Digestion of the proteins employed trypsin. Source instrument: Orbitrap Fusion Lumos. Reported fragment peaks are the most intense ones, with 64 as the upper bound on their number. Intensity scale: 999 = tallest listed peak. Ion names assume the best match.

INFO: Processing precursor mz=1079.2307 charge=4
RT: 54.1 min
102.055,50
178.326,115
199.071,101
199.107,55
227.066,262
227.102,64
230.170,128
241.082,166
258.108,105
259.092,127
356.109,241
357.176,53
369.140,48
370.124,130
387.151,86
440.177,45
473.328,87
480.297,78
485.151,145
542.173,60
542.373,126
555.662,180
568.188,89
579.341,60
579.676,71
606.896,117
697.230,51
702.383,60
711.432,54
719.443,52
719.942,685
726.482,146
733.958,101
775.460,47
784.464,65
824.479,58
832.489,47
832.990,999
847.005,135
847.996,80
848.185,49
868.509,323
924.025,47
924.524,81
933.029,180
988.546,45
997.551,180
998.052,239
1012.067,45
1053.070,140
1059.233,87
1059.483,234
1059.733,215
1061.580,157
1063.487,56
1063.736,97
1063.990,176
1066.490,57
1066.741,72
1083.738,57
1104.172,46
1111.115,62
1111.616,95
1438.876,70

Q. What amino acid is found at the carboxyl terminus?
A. It is lysine (K).

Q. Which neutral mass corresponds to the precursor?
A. It comes to 4312.894 Da, via (m/z − 1.00728) × 4.

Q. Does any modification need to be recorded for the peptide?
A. Yes, it bears acetylation on the N-terminus, phosphorylation on S1, phosphorylation on T5, a TMT 6/10/11-plex tag on K27 and a TMT 6/10/11-plex tag on K31.

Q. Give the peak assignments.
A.
  102.055 imm(E)
  199.107 internal PE-CO
  227.066 b2-H3PO4
  227.102 internal PE
  230.170 cleaved tag
  241.082 internal EE-H2O
  258.108 internal EQ
  259.092 internal EE
  356.109 b3-H3PO4
  357.176 internal EQV
  369.140 internal QEE-H2O
  387.151 internal QEE
  473.328 y2
  480.297 y8 3+
  485.151 b4-H3PO4
  542.373 y5 2+
  555.662 y10 3+
  579.341 y11 3+
  579.676 y11 3+ isotope
  606.896 y6 2+
  711.432 y8-NH3 2+
  719.942 y8 2+
  726.482 y4
  775.460 y9-H2O 2+
  784.464 y9 2+
  824.479 y10-NH3 2+
  832.990 y10 2+
  868.509 y11 2+
  924.025 y12-H2O 2+
  924.524 y12-NH3 2+
  933.029 y12 2+
  988.546 y13-H2O 2+
  997.551 y13 2+
  998.052 y13 2+ isotope
  1053.070 y14-NH3 2+
  1061.580 y14 2+
  1083.738 y5
  1111.115 y15 2+
  1111.616 y15 2+ isotope
  1438.876 y8

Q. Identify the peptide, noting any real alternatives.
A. [Acetyl]-S[Phospho]DEET[Phospho]EQVEEEAQEEEVQEEAPEPEEK[TMT6plex]PRPK[TMT6plex]
Assignment confidence: 99%
Next best: -

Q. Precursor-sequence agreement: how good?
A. Theoretical m/z 1079.2251; mass error +5.1 ppm.

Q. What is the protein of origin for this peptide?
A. Isoform B3e17 of Troponin T, fast skeletal muscle (Tnnt3, Q9QZ47-10), residues 2 to 32.

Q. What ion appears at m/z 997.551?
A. The annotation at m/z 997.551 is y13 2+, which stands for the last 13 residues (EEAPEPEEKPRPK), charge 2+.

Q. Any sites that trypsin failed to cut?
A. The peptide contains none.